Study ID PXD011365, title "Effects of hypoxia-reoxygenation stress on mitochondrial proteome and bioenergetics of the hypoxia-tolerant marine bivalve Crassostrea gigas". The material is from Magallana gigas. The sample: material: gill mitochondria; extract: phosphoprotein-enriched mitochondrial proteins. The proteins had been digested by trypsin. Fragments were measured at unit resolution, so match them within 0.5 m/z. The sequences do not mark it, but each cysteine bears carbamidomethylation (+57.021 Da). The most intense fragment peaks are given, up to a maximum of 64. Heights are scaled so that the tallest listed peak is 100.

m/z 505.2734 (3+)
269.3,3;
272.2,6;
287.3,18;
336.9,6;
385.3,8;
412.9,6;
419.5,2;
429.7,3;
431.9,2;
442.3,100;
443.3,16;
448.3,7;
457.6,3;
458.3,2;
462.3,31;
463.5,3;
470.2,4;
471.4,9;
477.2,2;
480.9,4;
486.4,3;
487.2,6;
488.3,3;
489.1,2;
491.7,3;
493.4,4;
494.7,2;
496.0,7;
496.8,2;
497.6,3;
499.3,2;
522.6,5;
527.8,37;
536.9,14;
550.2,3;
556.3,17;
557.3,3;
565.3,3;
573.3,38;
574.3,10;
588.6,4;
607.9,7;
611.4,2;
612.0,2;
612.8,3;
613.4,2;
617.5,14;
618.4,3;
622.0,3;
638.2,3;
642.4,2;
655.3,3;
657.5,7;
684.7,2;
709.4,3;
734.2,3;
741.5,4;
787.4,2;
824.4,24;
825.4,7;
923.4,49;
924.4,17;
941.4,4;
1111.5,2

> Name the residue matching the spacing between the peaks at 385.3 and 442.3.
With a residue mass of 57.0, glycine (G) matches the gap of 57.0.

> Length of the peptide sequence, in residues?
Length: 14 residues.

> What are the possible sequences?
EAVDKIADVMGLPR
Estimated confidence: secure

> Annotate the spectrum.
* 287.3 = y5++
* 385.3 = y3
* 429.7 = y8++
* 442.3 = y4
* 443.3 = y4 isotope
* 462.3 = y13+++ or b9-H2O++
* 471.4 = b9++
* 486.4 = y9++
* 527.8 = b10-H2O++
* 536.9 = b10++
* 556.3 = y5-NH3 or b11-H2O++
* 565.3 = b11++
* 573.3 = y5
* 574.3 = y5 isotope
* 607.9 = y11++
* 622.0 = b12++
* 657.5 = y12++
* 787.4 = y7
* 824.4 = b8-H2O
* 825.4 = b8-H2O isotope
* 923.4 = b9-H2O
* 924.4 = b9-H2O isotope
* 941.4 = b9

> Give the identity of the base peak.
Ion y4 is the peak at m/z 442.3: the last 4 residues (GLPR), charge 1+.

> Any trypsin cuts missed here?
Yes, 1: after K5.

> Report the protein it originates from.
TLDc domain-containing protein (A0A8W8M9U8), residues 1062 to 1075; it is shared, with other genes numbering 11.